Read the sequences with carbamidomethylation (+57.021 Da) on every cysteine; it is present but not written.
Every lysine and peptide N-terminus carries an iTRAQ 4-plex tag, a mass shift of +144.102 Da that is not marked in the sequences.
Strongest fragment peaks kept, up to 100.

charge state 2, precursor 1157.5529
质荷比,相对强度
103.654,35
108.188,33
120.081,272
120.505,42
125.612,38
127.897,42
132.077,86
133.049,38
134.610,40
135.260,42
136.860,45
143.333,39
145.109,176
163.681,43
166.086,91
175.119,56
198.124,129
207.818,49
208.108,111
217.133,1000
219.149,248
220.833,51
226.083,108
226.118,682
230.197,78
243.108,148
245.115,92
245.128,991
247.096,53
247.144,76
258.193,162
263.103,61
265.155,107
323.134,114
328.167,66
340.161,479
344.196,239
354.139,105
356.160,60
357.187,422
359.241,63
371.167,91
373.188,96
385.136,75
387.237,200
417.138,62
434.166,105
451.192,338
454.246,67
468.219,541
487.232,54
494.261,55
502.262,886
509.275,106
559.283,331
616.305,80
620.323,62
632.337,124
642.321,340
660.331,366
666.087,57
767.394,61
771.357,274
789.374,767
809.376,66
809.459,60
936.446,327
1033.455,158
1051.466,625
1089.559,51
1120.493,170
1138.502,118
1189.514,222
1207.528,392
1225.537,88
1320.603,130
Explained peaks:
y1: 166.09
y2: 265.16
y4: 509.28
b1: 258.19
b2: 387.24
b3: 502.26
b4: 559.28
b5: 660.33
b6: 789.37
b7: 936.45
b8: 1051.47
b9: 1138.50
b10: 1225.54
y2-H2O: 247.14
b5-H2O: 642.32
b6-H2O: 771.36
b8-H2O: 1033.46
b9-H2O: 1120.49
b10-H2O: 1207.53
b11-H2O: 1320.60
a1: 230.20
a2: 359.24
a5: 632.34
int(PQ-CO): 198.12
int(PF-CO): 217.13
int(PQ): 226.12
int(QN): 243.11
int(PF): 245.13
int(FD): 263.10
int(PQN): 340.16
int(PFV): 344.20
int(QNQ): 371.17
int(QPF): 373.19
int(PQNQ): 468.22
int(NQPF): 487.23
imm. F: 120.08
whole tag: 145.11
Candidate: LEDGTEFDSSLPQNQPFVF
Confidence: 0.99
Formula: C102[13C]3H152N23[15N]O35; Monoisotopic mass: 2313.0923 Da; Precursor error: -0.5 ppm; Cleavages seen: 13 of 18; Source protein: Peptidyl-prolyl cis-trans isomerase FKBP2 (Fkbp2, P45878); Position in protein: 58-76; Organism: Mus musculus; Peptide ends: one end was not made by the enzyme; Order not fixed by the main ion series: L11-Q15, P16-F17

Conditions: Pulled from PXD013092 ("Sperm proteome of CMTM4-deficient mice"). The sample was prepared from Mus musculus. Conditions of this sample: material: sperm; itraq mix: Cmtm4 knockout and wild type. Peptides were generated by digestion with trypsin. Analysis was carried out on Q Exactive.